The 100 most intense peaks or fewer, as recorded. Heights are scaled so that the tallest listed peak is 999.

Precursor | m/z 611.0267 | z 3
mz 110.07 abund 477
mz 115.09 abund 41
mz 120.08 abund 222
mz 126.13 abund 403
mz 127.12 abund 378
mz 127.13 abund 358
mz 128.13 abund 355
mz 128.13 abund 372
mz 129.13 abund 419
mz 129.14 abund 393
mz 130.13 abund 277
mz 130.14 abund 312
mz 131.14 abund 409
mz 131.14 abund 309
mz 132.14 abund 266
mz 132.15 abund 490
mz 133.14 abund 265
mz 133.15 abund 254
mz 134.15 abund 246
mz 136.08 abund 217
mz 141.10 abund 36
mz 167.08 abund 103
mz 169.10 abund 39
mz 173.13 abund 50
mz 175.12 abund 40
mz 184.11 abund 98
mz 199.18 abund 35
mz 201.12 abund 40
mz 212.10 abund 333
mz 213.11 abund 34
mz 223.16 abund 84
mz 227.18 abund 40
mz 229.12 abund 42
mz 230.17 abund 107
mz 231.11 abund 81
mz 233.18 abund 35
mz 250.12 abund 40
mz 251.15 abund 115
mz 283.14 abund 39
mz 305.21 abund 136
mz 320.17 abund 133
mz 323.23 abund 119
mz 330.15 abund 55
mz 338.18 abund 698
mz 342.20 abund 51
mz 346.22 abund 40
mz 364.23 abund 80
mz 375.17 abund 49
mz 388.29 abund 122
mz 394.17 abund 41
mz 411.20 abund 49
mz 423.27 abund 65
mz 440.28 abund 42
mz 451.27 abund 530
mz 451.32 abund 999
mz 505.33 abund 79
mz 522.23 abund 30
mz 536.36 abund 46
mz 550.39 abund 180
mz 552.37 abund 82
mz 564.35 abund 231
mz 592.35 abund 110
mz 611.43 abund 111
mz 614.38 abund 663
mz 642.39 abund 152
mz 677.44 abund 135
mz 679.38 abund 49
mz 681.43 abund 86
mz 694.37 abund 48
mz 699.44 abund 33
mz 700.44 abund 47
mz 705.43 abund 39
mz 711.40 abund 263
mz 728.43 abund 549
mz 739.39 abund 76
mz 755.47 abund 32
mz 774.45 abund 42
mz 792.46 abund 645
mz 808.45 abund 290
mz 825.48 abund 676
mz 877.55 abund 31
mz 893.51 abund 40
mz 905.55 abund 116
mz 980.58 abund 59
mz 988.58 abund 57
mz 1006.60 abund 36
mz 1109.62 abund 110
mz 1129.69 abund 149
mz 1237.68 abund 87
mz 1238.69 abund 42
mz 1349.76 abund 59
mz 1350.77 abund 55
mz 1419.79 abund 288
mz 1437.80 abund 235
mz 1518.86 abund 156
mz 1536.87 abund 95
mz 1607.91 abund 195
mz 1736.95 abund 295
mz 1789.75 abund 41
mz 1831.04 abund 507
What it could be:
  SIHIILDLTPNYK(tmtpro): 99%
Modified residues: a TMTpro tag on K13
Chemical formula: C79[13C]7H140N18[15N]2O23
Explained intensity: 74%
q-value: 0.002
Protein match: Amino acid transporter heavy chain SLC3A2 (Slc3a2, Q794F9)
Location: 194-206
Organism: Rattus norvegicus
Measured neutral mass: 1830.058 Da
Peak assignments:
451.32 → y(1)
338.18 → b(3)
825.48 → y(4)
614.38 → y(2)
792.46 → b(7)
728.43 → y(3)
451.27 → b(4)
132.15 → reporter ion
110.07 → imm(H)
129.13 → reporter ion
131.14 → reporter ion
126.13 → reporter ion
129.14 → reporter ion
127.12 → reporter ion
128.13 → reporter ion
127.13 → reporter ion
128.13 → reporter ion
212.10 → internal PN
130.14 → reporter ion
131.14 → reporter ion
808.45 → y(4)-NH3
130.13 → reporter ion
132.14 → reporter ion
133.14 → reporter ion
711.40 → y(3)-NH3
133.15 → reporter ion
134.15 → reporter ion
564.35 → b(5)
136.08 → imm(Y)
305.21 → whole tag
677.44 → b(6)
320.17 → b(3)-H2O
905.55 → b(8)
251.15 → internal IH
184.11 → internal PN-CO
223.16 → internal IH-CO
364.23 → internal IHI
423.27 → a(4)
988.58 → b(9)-H2O
342.20 → internal ILD
173.13 → a(2)
375.17 → internal PNY
536.36 → a(5)
229.12 → internal LD
774.45 → b(7)-H2O
201.12 → b(2)
227.18 → internal II
1006.60 → b(9)
199.18 → internal II-CO
213.11 → internal PN M+1
877.55 → a(8)

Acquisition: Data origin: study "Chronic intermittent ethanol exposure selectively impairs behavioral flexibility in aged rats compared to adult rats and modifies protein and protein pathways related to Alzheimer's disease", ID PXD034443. The sample is from Rattus norvegicus. Recorded for this sample: material: hippocampus; time: young adult (8 weeks old at start); tmt mix: ethanol gavage and water gavage rats; fraction: 9. The protein sample was treated with trypsin for digestion. MS instrument: Q Exactive HF.